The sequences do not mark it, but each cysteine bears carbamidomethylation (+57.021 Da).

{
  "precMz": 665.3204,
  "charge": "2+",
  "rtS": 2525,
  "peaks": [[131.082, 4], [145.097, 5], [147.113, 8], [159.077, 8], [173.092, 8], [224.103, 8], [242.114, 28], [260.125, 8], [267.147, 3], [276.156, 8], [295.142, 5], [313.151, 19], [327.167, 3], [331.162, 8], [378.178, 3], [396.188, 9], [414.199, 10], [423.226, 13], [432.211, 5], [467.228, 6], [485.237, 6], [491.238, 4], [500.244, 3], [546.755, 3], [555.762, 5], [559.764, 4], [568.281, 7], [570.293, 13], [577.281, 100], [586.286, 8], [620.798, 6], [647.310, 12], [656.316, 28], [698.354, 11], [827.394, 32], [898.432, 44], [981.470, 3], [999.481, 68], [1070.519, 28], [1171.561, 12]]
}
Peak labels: 147.113 (y1), 276.156 (y2), 423.226 (y3), 570.293 (y4), 698.354 (y5), 827.394 (y6), 414.199 (y6++), 898.432 (y7), 999.481 (y8), 500.244 (y8++), 1070.519 (y9), 1171.561 (y10), 586.286 (y10++), 159.077 (b2), 260.125 (b3), 331.162 (b4), 432.211 (b5), 981.470 (y8-H2O), 491.238 (y8-H2O++), 577.281 (y10-H2O++), 620.798 (y11-H2O++), 242.114 (b3-H2O), 313.151 (b4-H2O), 485.237 (b6-H2O), 131.082 (a2), 656.316 (prec-H2O++), 145.097 (int. TA-CO), 173.092 (int. TA)
Top candidate: ASTATAEQFFQ(+0.98)K
Estimated confidence: confident
Molecular formula: C59H88N14O21
Bonds covered: 10 of 11
Species: Homo sapiens

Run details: The sample was sourced from Homo sapiens. Protease for the digest: trypsin. MS/MS fragmentation: HCD.